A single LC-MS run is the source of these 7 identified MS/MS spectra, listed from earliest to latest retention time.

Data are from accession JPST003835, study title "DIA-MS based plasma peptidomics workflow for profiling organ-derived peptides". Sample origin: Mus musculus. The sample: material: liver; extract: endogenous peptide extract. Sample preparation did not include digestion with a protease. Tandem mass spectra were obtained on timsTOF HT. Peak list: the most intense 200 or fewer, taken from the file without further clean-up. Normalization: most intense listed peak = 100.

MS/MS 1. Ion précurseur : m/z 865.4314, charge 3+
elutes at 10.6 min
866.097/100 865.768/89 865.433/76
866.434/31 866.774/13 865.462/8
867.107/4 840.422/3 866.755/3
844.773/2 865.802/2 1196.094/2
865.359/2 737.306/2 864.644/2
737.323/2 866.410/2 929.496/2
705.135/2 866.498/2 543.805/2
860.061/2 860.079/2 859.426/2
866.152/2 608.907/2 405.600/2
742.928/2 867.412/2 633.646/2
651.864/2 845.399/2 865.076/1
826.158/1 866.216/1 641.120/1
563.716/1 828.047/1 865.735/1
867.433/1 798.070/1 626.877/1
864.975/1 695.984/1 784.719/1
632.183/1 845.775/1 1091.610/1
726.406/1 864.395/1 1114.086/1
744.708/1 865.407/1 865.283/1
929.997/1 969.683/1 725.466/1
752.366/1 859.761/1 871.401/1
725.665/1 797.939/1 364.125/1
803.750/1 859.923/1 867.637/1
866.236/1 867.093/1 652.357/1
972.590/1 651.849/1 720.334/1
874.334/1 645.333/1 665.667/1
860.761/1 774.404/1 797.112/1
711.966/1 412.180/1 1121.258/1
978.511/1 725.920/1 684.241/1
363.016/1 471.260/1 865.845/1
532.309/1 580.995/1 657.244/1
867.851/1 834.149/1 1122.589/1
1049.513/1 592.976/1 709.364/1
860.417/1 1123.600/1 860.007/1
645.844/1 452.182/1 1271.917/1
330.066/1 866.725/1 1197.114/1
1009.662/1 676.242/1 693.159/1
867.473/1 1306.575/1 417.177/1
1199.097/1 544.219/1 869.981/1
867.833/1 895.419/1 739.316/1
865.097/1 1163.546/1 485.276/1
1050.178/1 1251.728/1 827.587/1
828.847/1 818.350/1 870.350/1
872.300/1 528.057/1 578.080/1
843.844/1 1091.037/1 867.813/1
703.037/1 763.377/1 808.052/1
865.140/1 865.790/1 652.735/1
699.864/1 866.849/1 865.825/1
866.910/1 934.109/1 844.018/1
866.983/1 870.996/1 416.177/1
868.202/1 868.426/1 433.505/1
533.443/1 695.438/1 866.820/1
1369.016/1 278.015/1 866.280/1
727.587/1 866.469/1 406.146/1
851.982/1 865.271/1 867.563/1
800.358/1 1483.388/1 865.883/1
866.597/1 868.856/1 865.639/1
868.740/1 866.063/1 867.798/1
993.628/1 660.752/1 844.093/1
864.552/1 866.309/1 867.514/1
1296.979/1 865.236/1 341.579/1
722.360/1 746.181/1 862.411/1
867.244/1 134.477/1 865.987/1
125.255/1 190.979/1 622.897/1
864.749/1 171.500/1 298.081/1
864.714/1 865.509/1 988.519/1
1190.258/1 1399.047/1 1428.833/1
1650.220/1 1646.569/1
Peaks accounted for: 452.182 y4 | 737.306 y7 | 1049.513 y10 | 416.177 b4 | 543.805 b10²⁺ | 929.496 b17²⁺ | 1122.589 b21²⁺ | 1196.094 b22²⁺ | 485.276 b9-H2O²⁺ | 699.864 b13-H2O²⁺ | 1114.086 b21-NH3²⁺ | 844.093 p-CH4SO³⁺ | 859.426 p-H2O³⁺ | 865.433 p³⁺ | 859.761 p-H2O³⁺ iso1 | 929.997 b17²⁺ iso1
Candidate: DKGDKKTITVSQDEGVRPSTTM(ox)QG - 0.90

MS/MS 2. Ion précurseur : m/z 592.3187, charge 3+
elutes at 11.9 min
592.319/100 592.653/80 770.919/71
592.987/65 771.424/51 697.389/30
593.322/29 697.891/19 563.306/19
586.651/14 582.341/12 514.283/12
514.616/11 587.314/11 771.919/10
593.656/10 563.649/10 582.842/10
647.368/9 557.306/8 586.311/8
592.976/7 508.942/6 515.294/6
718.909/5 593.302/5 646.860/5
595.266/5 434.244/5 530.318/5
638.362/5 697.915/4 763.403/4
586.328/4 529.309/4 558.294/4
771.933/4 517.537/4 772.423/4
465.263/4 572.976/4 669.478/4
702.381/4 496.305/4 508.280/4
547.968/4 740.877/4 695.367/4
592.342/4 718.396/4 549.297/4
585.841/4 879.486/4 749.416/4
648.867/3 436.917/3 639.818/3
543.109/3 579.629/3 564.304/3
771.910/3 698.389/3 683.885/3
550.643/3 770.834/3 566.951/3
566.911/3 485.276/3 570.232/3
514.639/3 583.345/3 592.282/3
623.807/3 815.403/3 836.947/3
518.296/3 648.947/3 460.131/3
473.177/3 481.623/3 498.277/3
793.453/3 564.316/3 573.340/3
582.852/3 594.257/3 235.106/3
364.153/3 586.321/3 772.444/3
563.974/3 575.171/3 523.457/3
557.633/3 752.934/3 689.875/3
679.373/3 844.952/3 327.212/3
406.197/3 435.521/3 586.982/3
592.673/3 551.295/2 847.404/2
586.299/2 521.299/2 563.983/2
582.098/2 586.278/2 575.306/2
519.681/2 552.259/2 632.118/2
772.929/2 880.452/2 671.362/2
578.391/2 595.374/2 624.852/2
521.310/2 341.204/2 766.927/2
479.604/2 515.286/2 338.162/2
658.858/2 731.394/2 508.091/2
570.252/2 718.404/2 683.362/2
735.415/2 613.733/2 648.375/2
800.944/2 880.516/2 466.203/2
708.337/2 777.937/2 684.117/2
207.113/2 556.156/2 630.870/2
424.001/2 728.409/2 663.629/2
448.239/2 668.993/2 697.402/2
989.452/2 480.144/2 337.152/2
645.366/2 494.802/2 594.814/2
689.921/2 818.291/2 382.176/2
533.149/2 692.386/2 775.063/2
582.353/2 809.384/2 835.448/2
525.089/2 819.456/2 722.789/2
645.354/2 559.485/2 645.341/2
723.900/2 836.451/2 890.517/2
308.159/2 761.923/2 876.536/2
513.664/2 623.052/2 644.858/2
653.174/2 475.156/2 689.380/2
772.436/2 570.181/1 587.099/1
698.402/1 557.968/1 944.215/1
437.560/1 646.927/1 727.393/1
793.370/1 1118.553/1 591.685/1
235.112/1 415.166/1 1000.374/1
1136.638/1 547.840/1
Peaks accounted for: 207.113 y4²⁺ | 683.362 y6 | 879.486 y8 | 518.296 y9²⁺ | 582.341 y10²⁺ | 646.860 y11²⁺ | 697.389 y12²⁺ | 465.263 y12³⁺ | 770.919 y13²⁺ | 514.283 y13³⁺ | 563.306 y14³⁺ | 235.106 b2 | 382.176 b3 | 766.927 b13²⁺ | 835.448 b14²⁺ | 551.295 y5-H2O | 573.340 y10-H2O²⁺ | 638.362 y11-NH3²⁺ | 761.923 y13-H2O²⁺ | 594.257 b5-H2O | 594.814 b10-H2O²⁺ | 586.311 p-H2O³⁺ | 586.651 p-NH3³⁺ | 592.319 p³⁺ | 327.212 int(RAV) | 515.294 int(TEKR) | 514.616 y13³⁺ iso1 | 582.842 y10²⁺ iso1 | 583.345 y10²⁺ iso2 | 586.982 p-NH3³⁺ iso1 | 592.653 p³⁺ iso1 | 592.987 p³⁺ iso2 | 593.322 p³⁺ iso3 | 697.891 y12²⁺ iso1 | 698.389 y12²⁺ iso2 | 771.424 y13²⁺ iso1 | 771.919 y13²⁺ iso2 | 771.933 y13²⁺ iso2 | 772.423 y13²⁺ iso3 | 772.436 y13²⁺ iso3
Candidate: SFFTEKRPVNRAVHS - 0.99

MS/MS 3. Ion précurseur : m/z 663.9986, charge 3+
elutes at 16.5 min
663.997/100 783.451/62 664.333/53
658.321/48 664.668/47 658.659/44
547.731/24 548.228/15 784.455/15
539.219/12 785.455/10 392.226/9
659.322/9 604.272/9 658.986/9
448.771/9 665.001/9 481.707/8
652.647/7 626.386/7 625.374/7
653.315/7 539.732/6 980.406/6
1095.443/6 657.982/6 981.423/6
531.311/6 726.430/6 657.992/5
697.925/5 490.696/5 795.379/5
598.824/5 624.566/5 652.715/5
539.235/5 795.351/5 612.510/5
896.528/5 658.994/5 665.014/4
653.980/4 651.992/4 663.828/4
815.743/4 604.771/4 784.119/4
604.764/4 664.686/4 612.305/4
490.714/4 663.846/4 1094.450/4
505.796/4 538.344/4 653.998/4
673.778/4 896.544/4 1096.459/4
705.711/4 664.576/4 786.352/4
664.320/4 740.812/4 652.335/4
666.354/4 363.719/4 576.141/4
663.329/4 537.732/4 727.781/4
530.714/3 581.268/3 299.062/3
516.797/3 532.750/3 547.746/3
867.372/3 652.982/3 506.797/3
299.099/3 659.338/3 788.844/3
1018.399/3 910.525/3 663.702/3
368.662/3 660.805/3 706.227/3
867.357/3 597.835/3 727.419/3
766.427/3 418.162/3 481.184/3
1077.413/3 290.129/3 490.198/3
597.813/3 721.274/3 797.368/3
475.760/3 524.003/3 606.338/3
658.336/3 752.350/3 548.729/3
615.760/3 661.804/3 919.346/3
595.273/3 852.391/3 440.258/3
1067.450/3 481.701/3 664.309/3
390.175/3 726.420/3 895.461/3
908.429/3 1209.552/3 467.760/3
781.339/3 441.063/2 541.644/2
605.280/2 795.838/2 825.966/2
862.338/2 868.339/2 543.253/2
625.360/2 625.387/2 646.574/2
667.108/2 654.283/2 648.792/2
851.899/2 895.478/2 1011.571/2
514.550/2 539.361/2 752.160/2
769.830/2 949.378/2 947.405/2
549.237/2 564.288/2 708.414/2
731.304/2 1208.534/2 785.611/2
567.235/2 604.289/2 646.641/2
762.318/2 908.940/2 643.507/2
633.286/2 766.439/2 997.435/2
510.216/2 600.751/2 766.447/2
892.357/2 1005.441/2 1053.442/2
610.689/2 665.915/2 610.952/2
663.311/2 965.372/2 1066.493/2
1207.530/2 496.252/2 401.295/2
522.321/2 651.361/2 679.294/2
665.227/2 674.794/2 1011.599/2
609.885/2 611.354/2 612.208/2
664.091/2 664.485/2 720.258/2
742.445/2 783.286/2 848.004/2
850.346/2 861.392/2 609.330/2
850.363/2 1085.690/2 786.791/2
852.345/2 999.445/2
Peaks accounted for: 401.295 y3 | 538.344 y4 | 625.374 y5 | 726.430 y6 | 363.719 y6²⁺ | 783.451 y7 | 392.226 y7²⁺ | 896.528 y8 | 448.771 y8²⁺ | 505.796 y9²⁺ | 606.338 y11²⁺ | 390.175 b7²⁺ | 980.406 b9 | 490.714 b9²⁺ | 1094.450 b10 | 547.731 b10²⁺ | 1207.530 b11 | 604.272 b11²⁺ | 795.351 b15²⁺ | 851.899 b16²⁺ | 908.429 b17²⁺ | 708.414 y6-H2O | 766.427 y7-NH3 | 440.258 y8-NH3²⁺ | 597.813 y11-NH3²⁺ | 762.318 b7-NH3 | 481.701 b9-H2O²⁺ | 1077.413 b10-NH3 | 539.219 b10-NH3²⁺ | 595.273 b11-H2O²⁺ | 674.794 b13-NH3²⁺ | 786.352 b15-H2O²⁺ | 657.992 p-H2O³⁺ | 658.321 p-NH3³⁺ | 663.997 p³⁺ | 548.228 b10²⁺ iso1 | 548.729 b10²⁺ iso2 | 604.771 b11²⁺ iso1 | 658.659 p-NH3³⁺ iso1 | 658.994 p-NH3³⁺ iso2 | 784.455 y7 iso1 | 785.455 y7 iso2 | 1208.534 b11 iso1
Candidate: AGSRYEDSNNLGTSHLLR - 0.99

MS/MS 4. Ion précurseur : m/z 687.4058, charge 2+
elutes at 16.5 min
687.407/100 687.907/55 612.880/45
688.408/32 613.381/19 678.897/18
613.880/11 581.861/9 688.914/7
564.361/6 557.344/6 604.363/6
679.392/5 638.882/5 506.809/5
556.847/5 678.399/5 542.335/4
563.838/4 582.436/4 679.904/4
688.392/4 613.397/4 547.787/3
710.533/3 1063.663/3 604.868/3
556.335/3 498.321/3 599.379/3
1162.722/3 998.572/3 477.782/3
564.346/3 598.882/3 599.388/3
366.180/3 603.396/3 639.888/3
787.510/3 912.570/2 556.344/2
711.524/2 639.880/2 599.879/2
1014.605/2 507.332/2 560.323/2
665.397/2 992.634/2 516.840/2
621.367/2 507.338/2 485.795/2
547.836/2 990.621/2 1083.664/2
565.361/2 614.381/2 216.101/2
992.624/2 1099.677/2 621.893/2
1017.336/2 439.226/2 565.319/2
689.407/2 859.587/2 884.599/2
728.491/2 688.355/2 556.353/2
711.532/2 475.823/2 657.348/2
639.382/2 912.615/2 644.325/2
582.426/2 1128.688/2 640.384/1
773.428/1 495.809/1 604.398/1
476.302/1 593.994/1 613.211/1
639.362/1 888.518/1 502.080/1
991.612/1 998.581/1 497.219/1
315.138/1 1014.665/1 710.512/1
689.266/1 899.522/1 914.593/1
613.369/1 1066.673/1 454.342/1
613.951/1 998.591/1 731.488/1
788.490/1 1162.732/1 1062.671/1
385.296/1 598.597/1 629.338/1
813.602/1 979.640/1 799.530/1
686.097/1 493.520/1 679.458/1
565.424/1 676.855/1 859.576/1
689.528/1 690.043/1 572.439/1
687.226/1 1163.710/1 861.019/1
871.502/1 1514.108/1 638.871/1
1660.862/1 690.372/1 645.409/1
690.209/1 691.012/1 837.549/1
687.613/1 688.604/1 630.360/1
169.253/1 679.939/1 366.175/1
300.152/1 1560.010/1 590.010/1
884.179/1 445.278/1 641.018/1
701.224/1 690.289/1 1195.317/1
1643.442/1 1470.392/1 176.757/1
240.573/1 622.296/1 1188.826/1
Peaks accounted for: 603.396 y5 | 731.488 y6 | 859.576 y7 | 990.621 y8 | 495.809 y8²⁺ | 1162.722 y10 | 581.861 y10²⁺ | 638.882 y11²⁺ | 899.522 b8 | 998.581 b9 | 556.335 b10²⁺ | 612.880 b11²⁺ | 630.360 y11-NH3²⁺ | 366.180 b4-H2O | 497.219 b5-H2O | 547.836 b10-NH3²⁺ | 604.363 b11-NH3²⁺ | 678.399 p-H2O²⁺ | 678.897 p-NH3²⁺ | 687.407 p²⁺ | 385.296 int(KKK) | 454.342 int(KVLL) | 604.398 y5 iso1 | 604.868 b11-NH3²⁺ iso1 | 613.381 b11²⁺ iso1 | 613.880 b11²⁺ iso2 | 614.381 b11²⁺ iso3 | 639.382 y11²⁺ iso1 | 639.880 y11²⁺ iso2 | 639.888 y11²⁺ iso2 | 640.384 y11²⁺ iso3 | 679.392 p-NH3²⁺ iso1 | 687.907 p²⁺ iso1 | 688.408 p²⁺ iso2 | 688.914 p²⁺ iso3
Candidate: PNTAMKKKVLLM - 0.99

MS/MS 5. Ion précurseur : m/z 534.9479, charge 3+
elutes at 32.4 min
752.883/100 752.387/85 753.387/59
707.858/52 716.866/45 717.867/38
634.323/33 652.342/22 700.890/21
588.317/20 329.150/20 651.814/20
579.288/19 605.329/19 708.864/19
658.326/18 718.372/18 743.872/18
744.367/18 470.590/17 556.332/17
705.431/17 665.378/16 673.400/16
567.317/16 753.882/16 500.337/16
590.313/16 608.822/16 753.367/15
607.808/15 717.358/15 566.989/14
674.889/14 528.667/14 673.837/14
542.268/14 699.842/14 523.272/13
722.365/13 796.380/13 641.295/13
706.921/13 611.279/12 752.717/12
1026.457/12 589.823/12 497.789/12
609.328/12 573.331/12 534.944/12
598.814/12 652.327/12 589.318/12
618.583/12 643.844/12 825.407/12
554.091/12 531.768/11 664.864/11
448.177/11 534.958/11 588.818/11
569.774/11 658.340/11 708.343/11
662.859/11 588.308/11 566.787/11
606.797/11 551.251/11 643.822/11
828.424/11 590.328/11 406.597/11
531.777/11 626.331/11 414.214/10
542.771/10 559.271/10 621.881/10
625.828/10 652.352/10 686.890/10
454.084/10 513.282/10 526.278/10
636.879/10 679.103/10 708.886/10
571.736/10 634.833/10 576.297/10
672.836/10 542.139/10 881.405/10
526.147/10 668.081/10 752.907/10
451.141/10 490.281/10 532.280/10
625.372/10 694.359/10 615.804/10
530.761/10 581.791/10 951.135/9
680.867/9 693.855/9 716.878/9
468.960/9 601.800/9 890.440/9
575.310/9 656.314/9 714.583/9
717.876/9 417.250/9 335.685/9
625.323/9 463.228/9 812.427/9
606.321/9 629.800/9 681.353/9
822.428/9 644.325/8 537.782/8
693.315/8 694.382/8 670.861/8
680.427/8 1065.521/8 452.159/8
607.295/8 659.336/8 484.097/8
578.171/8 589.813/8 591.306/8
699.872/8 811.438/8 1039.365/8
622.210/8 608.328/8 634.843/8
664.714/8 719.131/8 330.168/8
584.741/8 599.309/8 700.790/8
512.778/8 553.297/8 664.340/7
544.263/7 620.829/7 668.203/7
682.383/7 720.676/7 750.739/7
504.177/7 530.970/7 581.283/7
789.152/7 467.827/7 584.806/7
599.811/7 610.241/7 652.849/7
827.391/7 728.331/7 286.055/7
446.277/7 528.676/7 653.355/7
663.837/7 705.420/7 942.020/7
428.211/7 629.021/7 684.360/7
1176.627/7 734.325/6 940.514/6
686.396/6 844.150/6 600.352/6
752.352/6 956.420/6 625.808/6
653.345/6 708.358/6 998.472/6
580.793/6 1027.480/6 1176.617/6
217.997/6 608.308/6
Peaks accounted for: 625.372 y5 | 682.383 y6 | 811.438 y7 | 531.768 y9²⁺ | 588.317 y10²⁺ | 652.342 y11²⁺ | 716.866 y12²⁺ | 752.387 y13²⁺ | 428.211 b4 | 665.378 y6-NH3 | 643.822 y11-NH3²⁺ | 707.858 y12-H2O²⁺ | 708.343 y12-NH3²⁺ | 743.872 y13-NH3²⁺ | 534.944 p³⁺ | 446.277 int(GFKL) | 588.818 y10²⁺ iso1 | 589.318 y10²⁺ iso2 | 589.823 y10²⁺ iso3 | 644.325 y11-NH3²⁺ iso1 | 652.849 y11²⁺ iso1 | 653.345 y11²⁺ iso2 | 653.355 y11²⁺ iso2 | 708.358 y12-H2O²⁺ iso1 | 752.883 y13²⁺ iso1 | 753.387 y13²⁺ iso2 | 753.882 y13²⁺ iso3
Candidate: VAEQLHNEGFKLFA - 0.90

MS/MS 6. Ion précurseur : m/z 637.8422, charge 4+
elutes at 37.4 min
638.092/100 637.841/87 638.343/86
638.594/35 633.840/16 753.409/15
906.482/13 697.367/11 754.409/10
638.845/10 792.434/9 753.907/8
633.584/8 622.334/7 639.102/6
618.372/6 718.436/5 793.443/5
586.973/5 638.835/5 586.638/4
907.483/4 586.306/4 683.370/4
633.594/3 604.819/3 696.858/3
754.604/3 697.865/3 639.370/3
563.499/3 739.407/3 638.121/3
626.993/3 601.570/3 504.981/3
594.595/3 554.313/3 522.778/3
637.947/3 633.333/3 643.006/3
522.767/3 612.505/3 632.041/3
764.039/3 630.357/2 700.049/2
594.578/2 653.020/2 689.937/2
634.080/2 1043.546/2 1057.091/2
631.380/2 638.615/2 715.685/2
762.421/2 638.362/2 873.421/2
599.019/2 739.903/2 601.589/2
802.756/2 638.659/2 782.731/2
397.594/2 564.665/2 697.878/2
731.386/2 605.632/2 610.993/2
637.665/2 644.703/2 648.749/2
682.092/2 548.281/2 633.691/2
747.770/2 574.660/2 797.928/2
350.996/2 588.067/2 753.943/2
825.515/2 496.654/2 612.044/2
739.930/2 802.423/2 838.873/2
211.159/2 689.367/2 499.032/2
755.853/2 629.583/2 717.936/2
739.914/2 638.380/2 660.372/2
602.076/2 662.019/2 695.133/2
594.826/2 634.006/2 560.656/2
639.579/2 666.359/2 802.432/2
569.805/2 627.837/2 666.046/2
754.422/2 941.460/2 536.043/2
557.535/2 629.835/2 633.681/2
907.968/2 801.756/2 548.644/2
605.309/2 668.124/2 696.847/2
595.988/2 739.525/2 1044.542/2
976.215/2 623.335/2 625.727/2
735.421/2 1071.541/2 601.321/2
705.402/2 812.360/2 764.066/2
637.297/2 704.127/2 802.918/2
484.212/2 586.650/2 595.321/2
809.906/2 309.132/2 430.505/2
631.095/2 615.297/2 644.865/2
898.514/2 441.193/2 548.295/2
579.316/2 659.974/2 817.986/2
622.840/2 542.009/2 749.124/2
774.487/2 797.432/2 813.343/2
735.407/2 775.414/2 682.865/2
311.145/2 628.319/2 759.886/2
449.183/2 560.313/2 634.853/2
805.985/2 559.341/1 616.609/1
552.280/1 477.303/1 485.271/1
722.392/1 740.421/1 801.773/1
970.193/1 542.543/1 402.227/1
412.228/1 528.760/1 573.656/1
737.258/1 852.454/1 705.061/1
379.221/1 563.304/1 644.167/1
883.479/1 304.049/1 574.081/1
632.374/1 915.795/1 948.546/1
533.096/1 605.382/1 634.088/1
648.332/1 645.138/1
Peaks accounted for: 622.334 y5 | 735.407 y6 | 792.434 y7 | 906.482 y8 | 1043.546 y9 | 722.392 y13²⁺ | 852.454 y15²⁺ | 731.386 y20³⁺ | 802.432 y22³⁺ | 602.076 y22⁴⁺ | 696.858 b13²⁺ | 753.409 b14²⁺ | 548.295 b15³⁺ | 586.306 b16³⁺ | 605.309 b17³⁺ | 643.006 b18³⁺ | 662.019 b19³⁺ | 548.281 y4-NH3 | 775.414 y7-NH3 | 633.333 p-H2O⁴⁺ | 633.584 p-NH3⁴⁺ | 637.841 p⁴⁺ | 309.132 int(HNG) | 586.638 b16³⁺ iso1 | 586.973 b16³⁺ iso2 | 623.335 y5 iso1 | 638.092 p⁴⁺ iso1 | 638.343 p⁴⁺ iso2 | 638.594 p⁴⁺ iso3 | 753.907 b14²⁺ iso1 | 754.409 b14²⁺ iso2 | 793.443 y7 iso1 | 907.483 y8 iso1 | 1044.542 y9 iso1
Candidate: (ac)-TGRGTSSRFLTSVLHNGLGRYVQ - 0.90

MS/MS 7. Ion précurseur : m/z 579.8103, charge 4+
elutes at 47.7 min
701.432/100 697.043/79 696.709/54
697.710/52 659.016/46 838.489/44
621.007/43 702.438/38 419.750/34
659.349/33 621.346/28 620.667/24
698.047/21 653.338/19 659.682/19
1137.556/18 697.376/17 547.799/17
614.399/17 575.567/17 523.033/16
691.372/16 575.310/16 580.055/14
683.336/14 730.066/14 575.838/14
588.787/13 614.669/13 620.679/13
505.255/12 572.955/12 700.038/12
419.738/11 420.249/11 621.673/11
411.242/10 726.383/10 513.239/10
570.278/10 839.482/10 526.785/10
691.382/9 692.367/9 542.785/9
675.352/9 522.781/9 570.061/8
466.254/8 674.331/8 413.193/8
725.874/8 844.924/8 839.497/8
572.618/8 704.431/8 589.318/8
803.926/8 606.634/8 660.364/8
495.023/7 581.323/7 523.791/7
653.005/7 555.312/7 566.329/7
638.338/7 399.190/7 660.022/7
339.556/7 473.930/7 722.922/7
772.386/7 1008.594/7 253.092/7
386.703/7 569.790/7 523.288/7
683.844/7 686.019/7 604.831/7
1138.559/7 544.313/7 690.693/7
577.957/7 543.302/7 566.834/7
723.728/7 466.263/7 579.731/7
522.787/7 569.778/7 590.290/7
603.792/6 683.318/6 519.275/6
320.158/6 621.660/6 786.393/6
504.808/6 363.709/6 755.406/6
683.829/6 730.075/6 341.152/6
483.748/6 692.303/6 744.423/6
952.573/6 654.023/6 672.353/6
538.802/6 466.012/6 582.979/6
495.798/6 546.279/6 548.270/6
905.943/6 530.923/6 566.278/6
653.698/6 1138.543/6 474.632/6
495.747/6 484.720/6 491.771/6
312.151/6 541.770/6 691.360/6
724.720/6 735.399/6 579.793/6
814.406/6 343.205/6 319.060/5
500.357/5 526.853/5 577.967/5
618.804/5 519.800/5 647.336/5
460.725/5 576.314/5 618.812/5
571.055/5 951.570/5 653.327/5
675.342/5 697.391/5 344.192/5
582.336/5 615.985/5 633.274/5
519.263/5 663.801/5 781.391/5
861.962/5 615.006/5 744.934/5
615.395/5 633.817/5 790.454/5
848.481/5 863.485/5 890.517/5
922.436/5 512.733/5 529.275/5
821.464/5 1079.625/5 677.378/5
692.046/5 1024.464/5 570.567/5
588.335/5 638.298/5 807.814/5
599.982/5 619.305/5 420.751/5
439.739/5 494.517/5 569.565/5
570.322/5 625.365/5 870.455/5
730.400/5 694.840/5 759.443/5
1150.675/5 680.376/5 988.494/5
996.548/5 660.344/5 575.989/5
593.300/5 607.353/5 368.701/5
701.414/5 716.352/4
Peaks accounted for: 500.357 y4 | 614.399 y5 | 701.432 y6 | 838.489 y7 | 419.750 y7²⁺ | 951.570 y8 | 1008.594 y9 | 504.808 y9²⁺ | 1079.625 y10 | 1150.675 y11 | 575.838 y11²⁺ | 620.667 y17³⁺ | 659.016 y18³⁺ | 494.517 y18⁴⁺ | 696.709 y19³⁺ | 522.787 y19⁴⁺ | 548.270 b9²⁺ | 683.336 b13²⁺ | 691.360 b19³⁺ | 821.464 y7-NH3 | 411.242 y7-NH3²⁺ | 495.798 y9-H2O²⁺ | 725.874 y14-NH3²⁺ | 803.926 y15-NH3²⁺ | 675.352 b6-H2O | 674.331 b13-H2O²⁺ | 575.310 p-H2O⁴⁺ | 420.249 y7²⁺ iso1 | 420.751 y7²⁺ iso2 | 621.007 y17³⁺ iso1 | 621.346 y17³⁺ iso2 | 659.349 y18³⁺ iso1 | 659.682 y18³⁺ iso2 | 660.022 y18³⁺ iso3 | 683.844 b13²⁺ iso1 | 697.043 y19³⁺ iso1 | 697.376 y19³⁺ iso2 | 702.438 y6 iso1 | 839.497 y7 iso1 | 952.573 y8 iso1
Candidate: (ac)-SVIDHVRDMAAAGLHSNVRLL - 0.99